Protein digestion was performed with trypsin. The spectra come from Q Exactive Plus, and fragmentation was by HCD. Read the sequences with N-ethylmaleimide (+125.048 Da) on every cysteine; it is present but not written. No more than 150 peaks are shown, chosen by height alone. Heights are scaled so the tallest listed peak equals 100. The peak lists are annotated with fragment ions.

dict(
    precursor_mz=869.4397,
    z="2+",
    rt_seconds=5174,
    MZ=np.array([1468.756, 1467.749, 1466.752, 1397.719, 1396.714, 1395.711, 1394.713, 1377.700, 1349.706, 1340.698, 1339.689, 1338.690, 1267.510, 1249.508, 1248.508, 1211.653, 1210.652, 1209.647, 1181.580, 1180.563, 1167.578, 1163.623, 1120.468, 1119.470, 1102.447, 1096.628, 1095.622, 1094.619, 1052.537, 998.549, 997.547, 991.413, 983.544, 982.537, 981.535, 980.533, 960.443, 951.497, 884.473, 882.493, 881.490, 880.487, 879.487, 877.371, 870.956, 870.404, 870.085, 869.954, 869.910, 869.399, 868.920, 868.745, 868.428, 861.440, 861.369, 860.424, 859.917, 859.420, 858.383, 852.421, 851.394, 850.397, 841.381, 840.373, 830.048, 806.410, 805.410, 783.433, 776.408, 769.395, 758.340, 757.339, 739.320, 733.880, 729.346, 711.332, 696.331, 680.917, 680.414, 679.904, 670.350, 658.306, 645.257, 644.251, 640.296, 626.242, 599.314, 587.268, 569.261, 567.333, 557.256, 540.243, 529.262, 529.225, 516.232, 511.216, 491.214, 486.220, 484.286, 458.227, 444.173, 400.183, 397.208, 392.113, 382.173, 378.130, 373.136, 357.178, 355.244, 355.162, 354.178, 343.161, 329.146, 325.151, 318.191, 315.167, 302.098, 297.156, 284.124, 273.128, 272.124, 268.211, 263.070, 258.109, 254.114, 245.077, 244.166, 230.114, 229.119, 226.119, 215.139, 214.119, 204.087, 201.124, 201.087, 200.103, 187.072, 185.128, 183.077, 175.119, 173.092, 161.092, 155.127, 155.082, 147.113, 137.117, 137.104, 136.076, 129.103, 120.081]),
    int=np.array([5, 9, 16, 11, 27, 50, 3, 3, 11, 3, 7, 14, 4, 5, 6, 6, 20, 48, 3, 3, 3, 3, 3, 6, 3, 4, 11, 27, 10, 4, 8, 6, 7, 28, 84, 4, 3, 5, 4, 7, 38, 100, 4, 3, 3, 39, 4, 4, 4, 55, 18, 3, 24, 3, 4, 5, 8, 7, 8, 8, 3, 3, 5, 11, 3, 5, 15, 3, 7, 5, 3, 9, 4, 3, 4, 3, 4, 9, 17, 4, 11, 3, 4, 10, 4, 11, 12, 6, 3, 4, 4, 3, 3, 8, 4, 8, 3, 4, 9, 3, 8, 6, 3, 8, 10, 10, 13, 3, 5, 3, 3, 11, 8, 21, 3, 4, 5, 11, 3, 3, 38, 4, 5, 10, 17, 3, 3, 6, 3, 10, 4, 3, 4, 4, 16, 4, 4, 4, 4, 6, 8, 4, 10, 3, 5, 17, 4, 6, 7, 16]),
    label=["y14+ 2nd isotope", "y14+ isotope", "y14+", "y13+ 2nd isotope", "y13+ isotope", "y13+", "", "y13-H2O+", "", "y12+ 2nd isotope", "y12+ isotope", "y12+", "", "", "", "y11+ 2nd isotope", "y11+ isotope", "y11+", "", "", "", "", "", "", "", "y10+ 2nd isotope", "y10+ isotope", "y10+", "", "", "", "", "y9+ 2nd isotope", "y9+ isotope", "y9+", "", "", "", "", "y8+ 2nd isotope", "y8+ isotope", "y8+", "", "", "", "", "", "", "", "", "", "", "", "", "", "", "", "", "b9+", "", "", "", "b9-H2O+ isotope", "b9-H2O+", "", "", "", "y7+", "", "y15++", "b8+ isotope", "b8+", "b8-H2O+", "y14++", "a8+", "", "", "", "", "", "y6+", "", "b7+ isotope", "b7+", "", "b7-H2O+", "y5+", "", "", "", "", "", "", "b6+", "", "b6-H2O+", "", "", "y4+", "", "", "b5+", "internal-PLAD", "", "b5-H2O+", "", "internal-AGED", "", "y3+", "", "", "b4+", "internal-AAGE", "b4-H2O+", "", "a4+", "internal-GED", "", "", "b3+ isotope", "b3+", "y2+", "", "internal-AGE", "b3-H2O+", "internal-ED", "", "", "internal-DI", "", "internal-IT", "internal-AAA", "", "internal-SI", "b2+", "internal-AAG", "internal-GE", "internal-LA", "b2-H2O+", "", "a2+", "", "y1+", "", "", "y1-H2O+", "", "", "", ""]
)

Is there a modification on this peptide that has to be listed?
Yes, namely a heavy SILAC label on K17.

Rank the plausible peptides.
#1 EAAAGEDITPLADESIK(+8.01), 99%

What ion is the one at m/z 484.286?
mz=484.286; ion=y4+; description=the last 4 residues (ESIK), charge 1+

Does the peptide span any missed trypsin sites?
Zero missed sites.

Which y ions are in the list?
y1, y2, y3, y4, y5, y6, y7, y8, y9, y10, y11, y12, y13, y14 and y15.

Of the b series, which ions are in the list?
b2, b3, b4, b5, b6, b7, b8 and b9.